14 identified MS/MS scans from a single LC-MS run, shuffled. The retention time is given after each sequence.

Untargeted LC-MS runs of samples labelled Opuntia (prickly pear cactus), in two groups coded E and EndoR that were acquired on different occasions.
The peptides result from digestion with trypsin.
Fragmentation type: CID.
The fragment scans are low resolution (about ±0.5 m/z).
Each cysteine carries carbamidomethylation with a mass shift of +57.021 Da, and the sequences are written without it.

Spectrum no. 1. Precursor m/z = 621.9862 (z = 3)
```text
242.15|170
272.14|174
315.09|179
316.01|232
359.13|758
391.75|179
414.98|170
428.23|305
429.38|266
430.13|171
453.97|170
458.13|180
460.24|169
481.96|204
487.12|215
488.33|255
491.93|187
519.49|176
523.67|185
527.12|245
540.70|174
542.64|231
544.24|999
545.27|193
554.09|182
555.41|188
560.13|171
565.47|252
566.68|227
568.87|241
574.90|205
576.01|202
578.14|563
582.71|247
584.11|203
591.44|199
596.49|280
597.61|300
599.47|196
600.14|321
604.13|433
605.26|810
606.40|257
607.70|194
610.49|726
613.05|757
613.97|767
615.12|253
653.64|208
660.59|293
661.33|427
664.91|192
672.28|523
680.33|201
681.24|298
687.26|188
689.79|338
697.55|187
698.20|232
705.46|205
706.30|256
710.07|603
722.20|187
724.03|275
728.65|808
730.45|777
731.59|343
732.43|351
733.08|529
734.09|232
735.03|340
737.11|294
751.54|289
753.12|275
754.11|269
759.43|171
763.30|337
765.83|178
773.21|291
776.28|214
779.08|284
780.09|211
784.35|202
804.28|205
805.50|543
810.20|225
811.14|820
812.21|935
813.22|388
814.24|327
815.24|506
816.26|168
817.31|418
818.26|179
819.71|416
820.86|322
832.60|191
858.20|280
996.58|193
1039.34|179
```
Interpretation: LKPEVYEFWQGQPSR (confidence 99%)
Assignments: 359.13 [y3], 487.12 [y4], 544.24 [y5], 672.28 [y6], 763.30 [y12^2+], 812.21 [y13^2+], 242.15 [b2], 730.45 [b6], 661.33 [b10^2+], 430.13 [b7^2+ or y7^2+], 545.27 [y5 M+1], 731.59 [b6 M+1]
Elution time: 52.9 minutes

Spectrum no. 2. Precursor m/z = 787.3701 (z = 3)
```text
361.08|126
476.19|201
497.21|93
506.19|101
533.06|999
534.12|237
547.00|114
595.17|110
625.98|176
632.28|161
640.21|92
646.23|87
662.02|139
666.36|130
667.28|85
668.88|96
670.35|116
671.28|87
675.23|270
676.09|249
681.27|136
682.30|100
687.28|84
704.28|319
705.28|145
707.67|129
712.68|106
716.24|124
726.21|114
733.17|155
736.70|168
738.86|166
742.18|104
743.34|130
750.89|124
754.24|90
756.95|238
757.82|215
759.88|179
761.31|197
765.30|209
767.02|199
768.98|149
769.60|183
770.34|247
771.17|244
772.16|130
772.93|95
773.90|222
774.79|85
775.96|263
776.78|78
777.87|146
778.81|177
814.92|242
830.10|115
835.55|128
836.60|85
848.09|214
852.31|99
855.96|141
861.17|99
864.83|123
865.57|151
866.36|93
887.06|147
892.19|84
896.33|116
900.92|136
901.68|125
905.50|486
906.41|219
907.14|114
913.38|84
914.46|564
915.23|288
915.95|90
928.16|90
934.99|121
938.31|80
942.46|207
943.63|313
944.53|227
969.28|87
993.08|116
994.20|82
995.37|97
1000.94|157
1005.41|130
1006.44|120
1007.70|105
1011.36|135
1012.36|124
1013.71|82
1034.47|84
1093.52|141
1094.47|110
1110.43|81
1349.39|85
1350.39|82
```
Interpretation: YEELPEKFDVVYDTVGDGER (confidence 99%)
Assignments: 361.08 [y3], 476.19 [y4], 533.06 [y5], 1011.36 [y9], 1110.43 [y10], 913.38 [y16^2+], 1034.47 [y18^2+], 761.31 [b6], 625.98 [b10^2+], 675.23 [b11^2+], 756.95 [b12^2+], 914.46 [b15^2+], 1093.52 [b19^2+], 905.50 [b15-H2O^2+], 632.28 [y6 or b5], 864.83 [b14^2+ or y15^2+], 534.12 [y5 M+1]
Elution time: 60.8 minutes

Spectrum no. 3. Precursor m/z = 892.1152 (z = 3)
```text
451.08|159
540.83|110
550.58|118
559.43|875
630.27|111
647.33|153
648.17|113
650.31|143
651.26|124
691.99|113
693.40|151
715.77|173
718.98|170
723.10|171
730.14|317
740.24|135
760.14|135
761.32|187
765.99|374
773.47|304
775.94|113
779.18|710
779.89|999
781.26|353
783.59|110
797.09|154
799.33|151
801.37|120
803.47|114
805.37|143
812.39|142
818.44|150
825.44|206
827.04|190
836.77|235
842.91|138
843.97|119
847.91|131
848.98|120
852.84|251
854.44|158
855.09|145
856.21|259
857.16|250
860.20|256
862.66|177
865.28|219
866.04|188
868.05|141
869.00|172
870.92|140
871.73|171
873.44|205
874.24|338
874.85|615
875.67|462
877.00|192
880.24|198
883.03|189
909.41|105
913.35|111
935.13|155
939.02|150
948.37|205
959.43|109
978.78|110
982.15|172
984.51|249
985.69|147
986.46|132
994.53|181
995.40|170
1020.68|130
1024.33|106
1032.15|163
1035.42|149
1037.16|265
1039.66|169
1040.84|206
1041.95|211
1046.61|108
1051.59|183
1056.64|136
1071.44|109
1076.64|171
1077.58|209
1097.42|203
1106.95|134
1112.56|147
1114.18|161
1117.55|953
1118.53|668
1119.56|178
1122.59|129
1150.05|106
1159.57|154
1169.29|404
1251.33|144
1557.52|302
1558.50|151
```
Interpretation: DFFIAGESYAGHYVPQLSQLIYR (confidence 99%)
Assignments: 451.08 [y3], 1117.55 [y9], 559.43 [y9^2+], 1040.84 [y18^2+], 1076.64 [y19^2+], 730.14 [b13^2+], 1557.52 [b14], 1112.56 [b20^2+], 1169.29 [b21^2+], 761.32 [y6-H2O], 779.18 [y6 or b14^2+], 948.37 [b17^2+ or y16^2+], 1118.53 [y9 M+1], 1558.50 [b14 M+1]
Elution time: 84.0 minutes

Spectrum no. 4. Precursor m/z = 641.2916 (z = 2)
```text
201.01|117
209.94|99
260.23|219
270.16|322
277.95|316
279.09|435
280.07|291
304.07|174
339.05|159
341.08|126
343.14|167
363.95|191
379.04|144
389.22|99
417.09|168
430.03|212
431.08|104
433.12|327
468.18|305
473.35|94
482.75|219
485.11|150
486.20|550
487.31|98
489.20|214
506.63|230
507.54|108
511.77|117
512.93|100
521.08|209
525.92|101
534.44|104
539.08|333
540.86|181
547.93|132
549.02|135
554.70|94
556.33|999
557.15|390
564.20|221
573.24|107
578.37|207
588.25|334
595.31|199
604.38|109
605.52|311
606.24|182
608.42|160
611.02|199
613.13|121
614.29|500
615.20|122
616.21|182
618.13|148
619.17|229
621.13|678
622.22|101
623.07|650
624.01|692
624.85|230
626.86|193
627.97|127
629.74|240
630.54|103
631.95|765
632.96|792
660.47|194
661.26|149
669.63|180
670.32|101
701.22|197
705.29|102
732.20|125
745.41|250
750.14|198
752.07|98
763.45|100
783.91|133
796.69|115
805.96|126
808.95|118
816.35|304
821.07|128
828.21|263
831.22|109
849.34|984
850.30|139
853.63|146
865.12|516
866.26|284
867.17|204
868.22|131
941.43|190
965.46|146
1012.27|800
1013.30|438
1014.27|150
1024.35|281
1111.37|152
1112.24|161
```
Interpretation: GIVFDEGMEER (confidence 99%)
Assignments: 304.07 [y2], 433.12 [y3], 564.20 [y4], 621.13 [y5], 750.14 [y6], 865.12 [y7], 1012.27 [y8], 506.63 [y8^2+], 1111.37 [y9], 556.33 [y9^2+], 270.16 [b3], 417.09 [b4], 849.34 [b8], 732.20 [y6-H2O], 631.95 [precursor-H2O^2+], 622.22 [y5 M+1], 850.30 [b8 M+1], 866.26 [y7 M+1], 1013.30 [y8 M+1]
Elution time: 45.3 minutes

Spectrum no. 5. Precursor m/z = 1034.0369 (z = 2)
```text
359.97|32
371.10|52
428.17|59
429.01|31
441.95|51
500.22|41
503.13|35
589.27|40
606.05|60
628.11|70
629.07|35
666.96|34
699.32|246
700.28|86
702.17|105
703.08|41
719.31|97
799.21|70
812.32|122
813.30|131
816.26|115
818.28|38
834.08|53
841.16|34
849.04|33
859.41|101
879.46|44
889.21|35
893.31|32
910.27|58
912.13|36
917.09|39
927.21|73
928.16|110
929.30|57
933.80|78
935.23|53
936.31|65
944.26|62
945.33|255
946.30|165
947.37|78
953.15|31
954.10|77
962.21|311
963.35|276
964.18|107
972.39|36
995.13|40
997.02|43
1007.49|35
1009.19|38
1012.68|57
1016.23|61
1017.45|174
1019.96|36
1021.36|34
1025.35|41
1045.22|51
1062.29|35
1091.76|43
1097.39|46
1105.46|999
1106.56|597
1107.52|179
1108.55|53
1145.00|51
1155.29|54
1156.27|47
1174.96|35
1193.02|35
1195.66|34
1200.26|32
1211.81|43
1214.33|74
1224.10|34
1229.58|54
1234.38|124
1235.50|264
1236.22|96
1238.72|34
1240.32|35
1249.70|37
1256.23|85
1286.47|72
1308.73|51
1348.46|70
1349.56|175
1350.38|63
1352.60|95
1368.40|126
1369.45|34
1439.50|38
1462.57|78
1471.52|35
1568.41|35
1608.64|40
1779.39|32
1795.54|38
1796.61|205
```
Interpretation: SNWAFLNEPPVIAQEVPR (confidence 99%)
Assignments: 500.22 [y4], 628.11 [y5], 699.32 [y6], 812.32 [y7], 1105.46 [y10], 1234.38 [y11], 1348.46 [y12], 1608.64 [y14], 606.05 [b5], 719.31 [b6], 962.21 [b8], 1368.40 [b12], 1439.50 [b13], 893.31 [y8-H2O], 441.95 [b4-NH3], 702.17 [b6-NH3], 816.26 [b7-NH3], 944.26 [b8-H2O], 945.33 [b8-NH3], 359.97 [a3], 629.07 [y5 M+1], 700.28 [y6 M+1], 703.08 [b6-NH3 M+1], 946.30 [b8-NH3 M+1], 1106.56 [y10 M+1], 1369.45 [b12 M+1]
Elution time: 74.4 minutes

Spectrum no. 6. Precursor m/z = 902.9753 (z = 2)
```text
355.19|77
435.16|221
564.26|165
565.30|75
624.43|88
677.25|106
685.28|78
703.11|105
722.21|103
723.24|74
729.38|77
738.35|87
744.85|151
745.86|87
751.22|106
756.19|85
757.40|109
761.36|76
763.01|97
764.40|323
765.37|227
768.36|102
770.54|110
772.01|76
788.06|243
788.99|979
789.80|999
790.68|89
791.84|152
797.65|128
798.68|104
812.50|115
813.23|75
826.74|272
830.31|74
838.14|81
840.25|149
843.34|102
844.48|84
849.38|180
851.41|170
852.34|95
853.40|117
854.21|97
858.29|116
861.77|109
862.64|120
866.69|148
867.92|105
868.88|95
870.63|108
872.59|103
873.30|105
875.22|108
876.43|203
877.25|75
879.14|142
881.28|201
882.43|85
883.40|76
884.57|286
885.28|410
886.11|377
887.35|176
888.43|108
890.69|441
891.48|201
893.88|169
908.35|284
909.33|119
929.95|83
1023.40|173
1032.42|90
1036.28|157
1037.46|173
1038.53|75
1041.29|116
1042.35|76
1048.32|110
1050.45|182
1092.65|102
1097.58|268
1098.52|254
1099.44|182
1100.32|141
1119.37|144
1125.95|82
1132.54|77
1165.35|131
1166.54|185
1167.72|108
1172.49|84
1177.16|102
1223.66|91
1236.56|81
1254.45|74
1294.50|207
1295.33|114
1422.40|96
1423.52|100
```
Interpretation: VLGLQEEQGSSLEFLR (confidence 99%)
Assignments: 435.16 [y3], 564.26 [y4], 677.25 [y5], 764.40 [y6], 851.41 [y7], 908.35 [y8], 1036.28 [y9], 1165.35 [y10], 1294.50 [y11], 1422.40 [y12], 768.36 [y13^2+], 853.40 [y15^2+], 1041.29 [b10], 751.22 [b7-H2O], 1023.40 [b10-H2O], 355.19 [a4], 893.88 [precursor-H2O^2+], 565.30 [y4 M+1], 852.34 [y7 M+1], 909.33 [y8 M+1], 1042.35 [b10 M+1], 1295.33 [y11 M+1], 1423.52 [y12 M+1]
Elution time: 66.6 minutes

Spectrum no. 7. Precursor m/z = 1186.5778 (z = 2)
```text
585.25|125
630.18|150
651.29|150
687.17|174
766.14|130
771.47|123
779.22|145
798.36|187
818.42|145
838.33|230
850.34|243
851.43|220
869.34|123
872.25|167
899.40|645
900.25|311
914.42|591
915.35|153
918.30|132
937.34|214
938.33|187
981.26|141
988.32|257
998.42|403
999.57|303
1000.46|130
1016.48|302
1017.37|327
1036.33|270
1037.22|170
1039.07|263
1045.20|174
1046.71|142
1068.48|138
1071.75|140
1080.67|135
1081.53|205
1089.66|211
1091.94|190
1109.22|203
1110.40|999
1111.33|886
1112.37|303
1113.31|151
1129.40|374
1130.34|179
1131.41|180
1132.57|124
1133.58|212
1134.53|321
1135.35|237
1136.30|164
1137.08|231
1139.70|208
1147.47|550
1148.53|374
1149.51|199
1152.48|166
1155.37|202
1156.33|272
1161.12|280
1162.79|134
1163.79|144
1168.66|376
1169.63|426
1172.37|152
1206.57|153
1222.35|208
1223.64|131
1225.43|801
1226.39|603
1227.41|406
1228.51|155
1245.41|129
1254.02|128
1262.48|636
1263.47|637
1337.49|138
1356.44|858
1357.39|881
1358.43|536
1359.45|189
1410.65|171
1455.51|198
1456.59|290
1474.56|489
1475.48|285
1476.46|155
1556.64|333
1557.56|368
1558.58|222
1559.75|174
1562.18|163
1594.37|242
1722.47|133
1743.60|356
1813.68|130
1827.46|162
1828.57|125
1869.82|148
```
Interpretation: GLLQFAGETVMDPYAQFEVEK (confidence 99%)
Assignments: 651.29 [y5], 779.22 [y6], 850.34 [y7], 1110.40 [y9], 1225.43 [y10], 1356.44 [y11], 1455.51 [y12], 1556.64 [y13], 1813.68 [y16], 630.18 [b6], 687.17 [b7], 1016.48 [b10], 1147.47 [b11], 1262.48 [b12], 798.36 [b8-H2O], 899.40 [b9-H2O], 998.42 [b10-H2O], 1245.41 [b12-NH3], 900.25 [b9-H2O M+1], 999.57 [b10-H2O M+1], 1111.33 [y9 M+1], 1148.53 [b11 M+1], 1226.39 [y10 M+1], 1263.47 [b12 M+1], 1357.39 [y11 M+1], 1557.56 [y13 M+1]
Elution time: 82.6 minutes

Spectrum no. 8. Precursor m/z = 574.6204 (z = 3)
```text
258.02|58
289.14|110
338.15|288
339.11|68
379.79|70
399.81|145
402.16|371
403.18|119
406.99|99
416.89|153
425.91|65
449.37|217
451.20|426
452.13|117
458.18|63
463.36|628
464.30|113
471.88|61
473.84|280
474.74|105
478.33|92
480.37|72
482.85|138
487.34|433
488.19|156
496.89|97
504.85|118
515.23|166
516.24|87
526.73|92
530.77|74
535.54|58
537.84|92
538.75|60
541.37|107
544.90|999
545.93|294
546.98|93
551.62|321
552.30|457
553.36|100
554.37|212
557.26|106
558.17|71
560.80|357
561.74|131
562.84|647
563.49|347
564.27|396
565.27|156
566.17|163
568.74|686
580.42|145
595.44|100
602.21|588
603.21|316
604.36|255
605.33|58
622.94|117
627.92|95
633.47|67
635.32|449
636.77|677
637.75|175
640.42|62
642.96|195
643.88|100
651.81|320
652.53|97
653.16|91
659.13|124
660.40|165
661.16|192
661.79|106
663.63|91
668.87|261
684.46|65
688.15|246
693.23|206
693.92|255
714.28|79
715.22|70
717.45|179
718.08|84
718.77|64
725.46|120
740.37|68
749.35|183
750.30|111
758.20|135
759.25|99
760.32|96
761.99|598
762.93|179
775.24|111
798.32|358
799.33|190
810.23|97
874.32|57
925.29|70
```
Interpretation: HMEGFGVNTFSLINR (confidence 99%)
Assignments: 289.14 [y2], 402.16 [y3], 515.23 [y4], 749.35 [y6], 425.91 [y7^2+], 482.85 [y8^2+], 659.13 [b6], 758.20 [b7], 379.79 [b7^2+], 487.34 [b9^2+], 717.45 [b13^2+], 560.80 [y10^2+ or b10^2+], 602.21 [y5 or b5], 568.74 [precursor-H2O^3+], 403.18 [y3 M+1], 750.30 [y6 M+1]
Elution time: 59.5 minutes

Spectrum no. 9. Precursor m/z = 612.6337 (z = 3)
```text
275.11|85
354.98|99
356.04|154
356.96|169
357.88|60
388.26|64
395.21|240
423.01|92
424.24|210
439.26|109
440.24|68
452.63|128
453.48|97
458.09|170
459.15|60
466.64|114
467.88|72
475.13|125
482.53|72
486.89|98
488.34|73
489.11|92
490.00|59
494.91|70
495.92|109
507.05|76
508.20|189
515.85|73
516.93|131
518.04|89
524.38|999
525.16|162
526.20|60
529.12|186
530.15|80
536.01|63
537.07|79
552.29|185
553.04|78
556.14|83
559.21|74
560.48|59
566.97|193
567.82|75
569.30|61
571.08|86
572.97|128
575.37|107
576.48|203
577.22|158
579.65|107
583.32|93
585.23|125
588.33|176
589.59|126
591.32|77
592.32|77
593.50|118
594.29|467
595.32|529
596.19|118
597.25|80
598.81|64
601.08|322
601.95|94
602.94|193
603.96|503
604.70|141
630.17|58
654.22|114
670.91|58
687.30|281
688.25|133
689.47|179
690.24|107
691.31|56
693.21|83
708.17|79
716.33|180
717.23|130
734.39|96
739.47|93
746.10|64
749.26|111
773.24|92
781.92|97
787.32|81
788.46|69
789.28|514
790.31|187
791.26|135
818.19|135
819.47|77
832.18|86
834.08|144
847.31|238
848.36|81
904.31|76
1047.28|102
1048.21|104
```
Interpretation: GLGMHVISHDPYAPADR (confidence 99%)
Assignments: 458.09 [y4], 529.12 [y5], 789.28 [y7], 904.31 [y8], 452.63 [y8^2+], 670.91 [y12^2+], 739.47 [y13^2+], 595.32 [b6], 708.17 [b7], 466.64 [b9^2+], 1047.28 [b10], 524.38 [b10^2+], 572.97 [b11^2+], 654.22 [b12^2+], 577.22 [b6-H2O], 459.15 [y4 M+1], 530.15 [y5 M+1], 596.19 [b6 M+1], 790.31 [y7 M+1]
Elution time: 36.2 minutes

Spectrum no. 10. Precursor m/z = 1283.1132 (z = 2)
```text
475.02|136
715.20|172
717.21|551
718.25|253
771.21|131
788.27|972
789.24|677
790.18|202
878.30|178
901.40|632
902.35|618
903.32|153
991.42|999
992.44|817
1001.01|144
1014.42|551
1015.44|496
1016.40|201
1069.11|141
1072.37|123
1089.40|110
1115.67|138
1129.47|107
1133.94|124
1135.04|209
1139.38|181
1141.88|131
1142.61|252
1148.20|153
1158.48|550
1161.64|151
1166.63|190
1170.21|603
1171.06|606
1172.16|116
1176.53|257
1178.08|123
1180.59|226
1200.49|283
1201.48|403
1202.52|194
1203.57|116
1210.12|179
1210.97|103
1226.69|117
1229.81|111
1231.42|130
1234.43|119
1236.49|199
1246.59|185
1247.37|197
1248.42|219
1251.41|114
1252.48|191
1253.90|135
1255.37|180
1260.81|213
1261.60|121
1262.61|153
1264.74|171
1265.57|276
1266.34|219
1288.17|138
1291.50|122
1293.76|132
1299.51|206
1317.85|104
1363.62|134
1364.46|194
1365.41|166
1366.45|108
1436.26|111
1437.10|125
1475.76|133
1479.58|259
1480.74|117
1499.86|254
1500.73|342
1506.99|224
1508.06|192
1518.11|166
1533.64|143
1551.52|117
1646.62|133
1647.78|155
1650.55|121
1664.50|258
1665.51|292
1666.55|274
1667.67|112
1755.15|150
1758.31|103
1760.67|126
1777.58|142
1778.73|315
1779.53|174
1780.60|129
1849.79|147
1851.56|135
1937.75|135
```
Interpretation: LIGWGTSADGEDYWLLANQWNR (confidence 99%)
Assignments: 475.02 [y3], 717.21 [y5], 788.27 [y6], 1014.42 [y8], 1200.49 [y9], 1363.62 [y10], 1937.75 [y16], 1170.21 [y20^2+], 1226.69 [y21^2+], 715.20 [b7], 1551.52 [b14], 771.21 [y6-NH3], 1533.64 [b14-H2O], 901.40 [y7 or b9], 1646.62 [b15-H2O or y13-H2O], 718.25 [y5 M+1]
Elution time: 85.0 minutes

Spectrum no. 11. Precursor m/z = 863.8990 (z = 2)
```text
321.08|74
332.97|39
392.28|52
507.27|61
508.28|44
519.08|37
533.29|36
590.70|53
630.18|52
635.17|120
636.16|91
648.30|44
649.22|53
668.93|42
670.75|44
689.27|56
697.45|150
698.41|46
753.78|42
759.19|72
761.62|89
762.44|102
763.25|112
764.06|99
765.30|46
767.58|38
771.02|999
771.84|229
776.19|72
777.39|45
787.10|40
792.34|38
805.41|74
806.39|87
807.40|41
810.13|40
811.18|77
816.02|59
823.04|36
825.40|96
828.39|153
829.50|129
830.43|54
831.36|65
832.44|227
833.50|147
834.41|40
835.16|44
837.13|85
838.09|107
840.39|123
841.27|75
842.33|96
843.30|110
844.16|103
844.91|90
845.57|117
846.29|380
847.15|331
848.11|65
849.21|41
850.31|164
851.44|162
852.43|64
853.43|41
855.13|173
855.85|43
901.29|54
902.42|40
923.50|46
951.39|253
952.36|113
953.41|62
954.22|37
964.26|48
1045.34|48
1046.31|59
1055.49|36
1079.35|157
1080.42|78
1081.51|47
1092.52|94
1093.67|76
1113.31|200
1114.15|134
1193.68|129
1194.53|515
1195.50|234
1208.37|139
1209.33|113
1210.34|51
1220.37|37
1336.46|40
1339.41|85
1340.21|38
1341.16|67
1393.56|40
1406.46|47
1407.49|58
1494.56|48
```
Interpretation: SVFGQEQTSQQDASSK (confidence 99%)
Assignments: 321.08 [y3], 507.27 [y5], 635.17 [y6], 763.25 [y7], 850.31 [y8], 951.39 [y9], 1079.35 [y10], 1208.37 [y11], 1336.46 [y12], 1393.56 [y13], 697.45 [y13^2+], 771.02 [y14^2+], 519.08 [b5], 648.30 [b6], 776.19 [b7], 964.26 [b9], 1092.52 [b10], 1220.37 [b11], 1406.46 [b13], 630.18 [b6-H2O], 759.19 [b7-NH3], 855.13 [precursor-H2O^2+], 952.36 [y9 M+1], 1080.42 [y10 M+1], 1093.67 [b10 M+1], 1209.33 [y11 M+1]
Elution time: 26.2 minutes

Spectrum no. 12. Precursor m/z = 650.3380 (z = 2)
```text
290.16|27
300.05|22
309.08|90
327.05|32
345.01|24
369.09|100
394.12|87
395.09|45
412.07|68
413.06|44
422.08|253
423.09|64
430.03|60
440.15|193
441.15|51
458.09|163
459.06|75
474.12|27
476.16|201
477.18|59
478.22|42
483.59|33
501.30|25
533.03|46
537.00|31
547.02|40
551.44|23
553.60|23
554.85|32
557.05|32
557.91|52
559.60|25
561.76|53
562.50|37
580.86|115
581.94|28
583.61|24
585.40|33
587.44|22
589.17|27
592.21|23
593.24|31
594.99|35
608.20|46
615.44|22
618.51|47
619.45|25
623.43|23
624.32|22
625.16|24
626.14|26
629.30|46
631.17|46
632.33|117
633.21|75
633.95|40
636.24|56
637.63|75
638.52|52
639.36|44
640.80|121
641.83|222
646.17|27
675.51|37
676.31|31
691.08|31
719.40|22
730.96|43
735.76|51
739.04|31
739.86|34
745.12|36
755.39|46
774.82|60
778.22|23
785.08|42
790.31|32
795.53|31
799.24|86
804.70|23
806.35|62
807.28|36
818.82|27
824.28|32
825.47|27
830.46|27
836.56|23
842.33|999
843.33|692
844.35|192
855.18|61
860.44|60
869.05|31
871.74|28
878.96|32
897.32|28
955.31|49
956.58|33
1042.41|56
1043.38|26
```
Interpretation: EGASLPVGLWDR (confidence 99%)
Assignments: 290.16 [y2], 476.16 [y3], 589.17 [y4], 646.17 [y5], 842.33 [y7], 422.08 [y7^2+], 1042.41 [y9], 345.01 [b4], 458.09 [b5], 327.05 [b4-H2O], 440.15 [b5-H2O], 636.24 [b7-H2O], 806.35 [b9-H2O], 441.15 [b5-H2O M+1], 477.18 [y3 M+1], 807.28 [b9-H2O M+1], 843.33 [y7 M+1], 1043.38 [y9 M+1]
Elution time: 60.0 minutes

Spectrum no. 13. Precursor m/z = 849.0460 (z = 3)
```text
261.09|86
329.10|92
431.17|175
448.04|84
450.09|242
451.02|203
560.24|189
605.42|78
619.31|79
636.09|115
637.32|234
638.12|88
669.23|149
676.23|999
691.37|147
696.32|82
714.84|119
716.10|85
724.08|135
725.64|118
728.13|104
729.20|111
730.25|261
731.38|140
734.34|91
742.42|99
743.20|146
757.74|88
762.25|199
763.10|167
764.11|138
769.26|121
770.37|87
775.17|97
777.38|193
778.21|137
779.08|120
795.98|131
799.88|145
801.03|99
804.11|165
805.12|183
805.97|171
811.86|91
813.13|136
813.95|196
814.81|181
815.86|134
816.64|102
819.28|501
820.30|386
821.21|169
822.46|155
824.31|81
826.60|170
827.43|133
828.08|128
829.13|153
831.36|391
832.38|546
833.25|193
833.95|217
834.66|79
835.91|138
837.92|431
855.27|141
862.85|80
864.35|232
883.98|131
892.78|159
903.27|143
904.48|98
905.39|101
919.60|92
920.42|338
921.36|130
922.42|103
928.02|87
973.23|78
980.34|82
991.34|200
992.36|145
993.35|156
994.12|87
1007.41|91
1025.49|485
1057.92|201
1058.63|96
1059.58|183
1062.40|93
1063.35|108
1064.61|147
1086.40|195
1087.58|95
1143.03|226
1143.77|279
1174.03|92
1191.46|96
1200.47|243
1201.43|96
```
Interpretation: VKDQGSCGACWSFAATGAMEGINK (confidence 99%)
Assignments: 261.09 [y2], 431.17 [y4], 560.24 [y5], 691.37 [y6], 762.25 [y7], 819.28 [y8], 920.42 [y9], 991.34 [y10], 1062.40 [y11], 605.42 [y12^2+], 775.17 [b7], 832.38 [b8], 903.27 [b9], 1063.35 [b10], 928.02 [b18^2+], 993.35 [b19^2+], 1057.92 [b20^2+], 1086.40 [b21^2+], 1143.03 [b22^2+], 833.25 [b8 M+1], 921.36 [y9 M+1], 992.36 [y10 M+1]
Elution time: 54.6 minutes

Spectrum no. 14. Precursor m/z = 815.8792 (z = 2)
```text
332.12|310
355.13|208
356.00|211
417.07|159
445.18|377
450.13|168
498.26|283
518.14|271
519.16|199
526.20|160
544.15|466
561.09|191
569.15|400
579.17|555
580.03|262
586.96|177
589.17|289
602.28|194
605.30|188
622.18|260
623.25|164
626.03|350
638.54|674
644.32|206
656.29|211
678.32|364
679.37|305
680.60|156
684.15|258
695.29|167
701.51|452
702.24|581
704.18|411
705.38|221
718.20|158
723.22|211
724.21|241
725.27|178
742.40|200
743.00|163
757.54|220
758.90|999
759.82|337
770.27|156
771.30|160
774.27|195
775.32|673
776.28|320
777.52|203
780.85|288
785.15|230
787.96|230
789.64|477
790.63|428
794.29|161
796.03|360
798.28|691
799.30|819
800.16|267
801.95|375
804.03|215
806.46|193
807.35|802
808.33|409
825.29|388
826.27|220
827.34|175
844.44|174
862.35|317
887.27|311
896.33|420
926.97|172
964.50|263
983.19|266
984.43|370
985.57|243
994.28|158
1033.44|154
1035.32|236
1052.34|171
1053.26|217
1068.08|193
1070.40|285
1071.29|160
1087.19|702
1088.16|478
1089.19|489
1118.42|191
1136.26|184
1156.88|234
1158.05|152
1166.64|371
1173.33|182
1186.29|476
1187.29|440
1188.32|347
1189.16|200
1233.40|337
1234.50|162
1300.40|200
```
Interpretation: NPGEYSSAFVEQFR (confidence 99%)
Assignments: 450.13 [y3], 579.17 [y4], 678.32 [y5], 825.29 [y6], 896.33 [y7], 1070.40 [y9], 1233.40 [y10], 758.90 [y13^2+], 561.09 [b5], 1052.34 [b10], 544.15 [b5-NH3], 718.20 [b7-NH3], 1035.32 [b10-NH3], 580.03 [y4 M+1], 826.27 [y6 M+1], 1071.29 [y9 M+1], 1234.50 [y10 M+1]
Elution time: 55.8 minutes